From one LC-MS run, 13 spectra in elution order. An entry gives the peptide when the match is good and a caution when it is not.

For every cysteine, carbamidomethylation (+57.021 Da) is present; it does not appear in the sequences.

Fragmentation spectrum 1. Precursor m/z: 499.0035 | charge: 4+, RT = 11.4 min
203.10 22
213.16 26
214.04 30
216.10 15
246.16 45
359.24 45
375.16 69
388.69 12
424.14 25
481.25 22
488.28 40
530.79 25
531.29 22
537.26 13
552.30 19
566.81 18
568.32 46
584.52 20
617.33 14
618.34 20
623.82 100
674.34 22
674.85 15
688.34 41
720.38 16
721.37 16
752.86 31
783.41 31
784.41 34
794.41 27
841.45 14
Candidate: RPK[Lactyl]HRPSEADEEELAR selected as M+1
Reliability: 40%
Fragment ions:
246.16 → y2
359.24 → y3
488.28 → y4
530.79 → b8++
617.33 → y5
623.82 → b10++
688.34 → b11++
752.86 → b12++

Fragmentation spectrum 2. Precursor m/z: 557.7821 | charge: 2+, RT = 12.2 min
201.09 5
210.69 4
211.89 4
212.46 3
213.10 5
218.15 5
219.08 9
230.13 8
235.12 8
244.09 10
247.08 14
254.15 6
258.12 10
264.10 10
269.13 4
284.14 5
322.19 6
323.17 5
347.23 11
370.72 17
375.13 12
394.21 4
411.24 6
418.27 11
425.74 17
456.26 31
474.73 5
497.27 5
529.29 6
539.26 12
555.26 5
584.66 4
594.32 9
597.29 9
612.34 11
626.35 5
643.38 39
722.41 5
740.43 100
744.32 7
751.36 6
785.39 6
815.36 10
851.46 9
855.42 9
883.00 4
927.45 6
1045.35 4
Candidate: MDQPPQAK[Lactyl]K
Reliability: 85%
Formula: C47H79N13O16S
Mass error: +0.7 ppm
Backbone bonds with an ion: 5 of 8
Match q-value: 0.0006
Fragment ions:
219.08 → a2
244.09 → int DQ
247.08 → b2
322.19 → y5++
323.17 → int QPP
347.23 → y2
370.72 → y6++
375.13 → b3
418.27 → y3
497.27 → int PQAK[Lactyl]
626.35 → y5-NH3
643.38 → y5
740.43 → y6
851.46 → y7-NH3

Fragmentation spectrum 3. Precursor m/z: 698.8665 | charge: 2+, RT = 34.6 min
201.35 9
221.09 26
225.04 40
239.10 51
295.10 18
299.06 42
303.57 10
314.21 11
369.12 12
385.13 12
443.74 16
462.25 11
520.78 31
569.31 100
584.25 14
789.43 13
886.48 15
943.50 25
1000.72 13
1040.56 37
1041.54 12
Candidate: TASPPGPPPYGK[Lactyl]R
Reliability: 40%
Fragment ions:
443.74 → y7++
520.78 → y9++
569.31 → y10++
789.43 → y6
886.48 → y7
943.50 → y8
1040.56 → y9

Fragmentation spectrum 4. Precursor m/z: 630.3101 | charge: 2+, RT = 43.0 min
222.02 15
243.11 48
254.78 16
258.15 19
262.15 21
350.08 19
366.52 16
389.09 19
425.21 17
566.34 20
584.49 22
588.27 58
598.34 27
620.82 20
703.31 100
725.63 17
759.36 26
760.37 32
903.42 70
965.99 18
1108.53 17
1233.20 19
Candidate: GANLK[Lactyl]DYYSR selected as M+1
Reliability: 90%
Formula: C55H83N15O19
Backbone bonds with an ion: 6 of 9
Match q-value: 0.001
Fragment ions:
243.11 → b3
262.15 → y2
425.21 → y3
588.27 → y4
703.31 → y5
903.42 → y6

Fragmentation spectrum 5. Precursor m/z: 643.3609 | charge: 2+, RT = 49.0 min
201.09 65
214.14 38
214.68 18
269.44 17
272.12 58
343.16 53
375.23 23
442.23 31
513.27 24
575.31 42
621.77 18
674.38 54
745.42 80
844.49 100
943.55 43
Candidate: AEAAVVAVAEK[Lactyl]R
Reliability: 75%
Fragment ions:
201.09 → b2
272.12 → b3
343.16 → b4
375.23 → y2
442.23 → b5
575.31 → y4
674.38 → y5
745.42 → y6
844.49 → y7
943.55 → y8

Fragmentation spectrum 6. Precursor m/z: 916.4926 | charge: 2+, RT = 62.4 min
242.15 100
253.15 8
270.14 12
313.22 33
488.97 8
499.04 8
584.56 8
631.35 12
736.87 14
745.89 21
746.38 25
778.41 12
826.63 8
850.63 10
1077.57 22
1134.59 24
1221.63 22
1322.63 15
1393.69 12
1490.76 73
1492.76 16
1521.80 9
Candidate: LGAVPATSGPTTFK[Lactyl]QQR selected as M+1
Reliability: 90%
Formula: C80H131N23O26
Backbone bonds with an ion: 7 of 16
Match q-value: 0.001
Fragment ions:
242.15 → b3
270.14 → int PAT
631.35 → y4
736.87 → y13-H2O++
745.89 → y13++
746.38 → y13++ iso1
778.41 → y5
1077.57 → y8
1134.59 → y9
1221.63 → y10
1490.76 → y13

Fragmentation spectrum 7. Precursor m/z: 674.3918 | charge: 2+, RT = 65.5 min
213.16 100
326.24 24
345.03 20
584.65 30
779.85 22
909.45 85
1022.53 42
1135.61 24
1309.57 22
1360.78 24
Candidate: LVLLTASK[Lactyl]DSTK
Reliability: 30%
Fragment ions:
213.16 → b2
326.24 → b3
909.45 → y8
1022.53 → y9
1135.61 → y10

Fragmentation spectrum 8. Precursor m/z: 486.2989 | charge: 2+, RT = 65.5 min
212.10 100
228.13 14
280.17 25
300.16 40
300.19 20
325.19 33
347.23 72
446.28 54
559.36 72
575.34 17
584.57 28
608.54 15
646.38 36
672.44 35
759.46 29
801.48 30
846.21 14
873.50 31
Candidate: GLEILAK[Lactyl]R
Reliability: 30%
Could also be: VEAILLASR (10%)
Different peptides fit this precursor.
Fragment ions for the leading candidate:
300.16 → b3
559.36 → y4
672.44 → y5
801.48 → y6

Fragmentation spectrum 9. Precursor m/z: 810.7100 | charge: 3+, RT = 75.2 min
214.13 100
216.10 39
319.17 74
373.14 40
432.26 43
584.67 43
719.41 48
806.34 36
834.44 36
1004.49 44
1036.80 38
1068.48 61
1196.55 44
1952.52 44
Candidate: INEELESQYQQSM[Oxidation]DSK[Lactyl]LSGR
Reliability: 40%
Fragment ions:
216.10 → int SQ
319.17 → y3
373.14 → int NEE
432.26 → y4
719.41 → y6
834.44 → y7
1068.48 → y9
1196.55 → y10

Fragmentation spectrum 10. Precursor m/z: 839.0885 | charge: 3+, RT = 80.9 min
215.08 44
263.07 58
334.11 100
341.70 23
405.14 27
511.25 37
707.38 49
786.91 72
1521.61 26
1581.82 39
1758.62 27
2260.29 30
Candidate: DM[Oxidation]AAPGTSSVPAPTAGNAEK[Lactyl]LEIAK selected as M+1
Reliability: 25%
Could also be: DM[Oxidation]AAPGTSSVPAPTAGNAEKLEIAK[Lactyl] selected as M+1 (15%)
Localization is not certain.
Fragment ions for the leading candidate:
263.07 → b2
334.11 → b3
405.14 → b4
707.38 → y13++

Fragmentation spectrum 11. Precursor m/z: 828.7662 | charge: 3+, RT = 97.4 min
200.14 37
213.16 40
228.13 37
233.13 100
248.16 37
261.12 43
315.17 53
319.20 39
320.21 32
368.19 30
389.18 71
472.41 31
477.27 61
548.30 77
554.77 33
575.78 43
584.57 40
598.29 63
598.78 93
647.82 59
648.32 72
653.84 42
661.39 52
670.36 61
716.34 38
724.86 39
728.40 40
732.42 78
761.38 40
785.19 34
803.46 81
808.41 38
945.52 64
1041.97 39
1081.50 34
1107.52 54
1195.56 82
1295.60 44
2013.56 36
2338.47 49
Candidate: K[Lactyl]VEHEISEGNVATAAAAALASAATK selected as M+2
Reliability: 90%
Formula: C105H176N30O39
Backbone bonds with an ion: 12 of 24
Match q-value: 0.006
Fragment ions:
248.16 → y2
315.17 → int ATAA
319.20 → y3
477.27 → y5
548.30 → y6
598.29 → b10++
598.78 → b10++ iso1
647.82 → b11++
648.32 → b11++ iso1
661.39 → y7
724.86 → b13-H2O++
732.42 → y8
803.46 → y9
808.41 → b6
945.52 → y11
1081.50 → b9
1195.56 → b10

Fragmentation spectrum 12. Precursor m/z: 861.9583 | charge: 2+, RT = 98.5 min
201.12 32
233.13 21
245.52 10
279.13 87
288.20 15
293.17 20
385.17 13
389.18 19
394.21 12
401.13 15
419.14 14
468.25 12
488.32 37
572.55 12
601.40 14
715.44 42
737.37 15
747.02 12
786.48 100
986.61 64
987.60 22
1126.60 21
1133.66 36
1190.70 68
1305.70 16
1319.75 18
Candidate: ISDSEGFK[Lactyl]ANLSLLR selected as M+1
Reliability: 90%
Formula: C75H124N20O26
Backbone bonds with an ion: 8 of 14
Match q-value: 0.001
Fragment ions:
201.12 → b2
288.20 → y2
385.17 → b4-H2O
419.14 → int SDSE
488.32 → y4
601.40 → y5
715.44 → y6
786.48 → y7
1133.66 → y9
1190.70 → y10

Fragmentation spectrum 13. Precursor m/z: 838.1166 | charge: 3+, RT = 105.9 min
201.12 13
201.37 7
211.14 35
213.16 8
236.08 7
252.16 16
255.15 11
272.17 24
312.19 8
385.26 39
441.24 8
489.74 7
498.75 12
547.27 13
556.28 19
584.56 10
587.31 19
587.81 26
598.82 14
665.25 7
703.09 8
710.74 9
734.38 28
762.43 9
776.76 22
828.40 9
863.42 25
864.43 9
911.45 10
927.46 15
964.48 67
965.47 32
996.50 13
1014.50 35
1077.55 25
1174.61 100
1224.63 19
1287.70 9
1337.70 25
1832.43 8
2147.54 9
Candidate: VTGNFK[Lactyl]HASPILPITEFSDIPR selected as M+1
Reliability: 90%
Formula: C115H179N29O34
Backbone bonds with an ion: 13 of 21
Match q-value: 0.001
Fragment ions:
201.12 → b2
211.14 → int PI
255.15 → y2-NH3
272.17 → y2
312.19 → int PIT
385.26 → y3
441.24 → int PITE
498.75 → b9-H2O++
547.27 → b10-H2O++
556.28 → b10++
587.31 → y5
587.81 → y10++
734.38 → y6
863.42 → y7
927.46 → b8
964.48 → y8
996.50 → b9-H2O
1014.50 → b9
1077.55 → y9
1174.61 → y10
1224.63 → b11
1287.70 → y11
1337.70 → b12

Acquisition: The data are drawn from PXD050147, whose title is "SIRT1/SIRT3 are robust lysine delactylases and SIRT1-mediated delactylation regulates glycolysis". The origin of the sample is Homo sapiens. Sample details: strain: HepG2; material: cells; health: hepatoblastoma; genotype: SIRT1 knockout; extract: lysine lactylation peptide enrichment (pan anti-Kla). The protease used was trypsin. MS instrument: Q Exactive HF | fragmentation: HCD.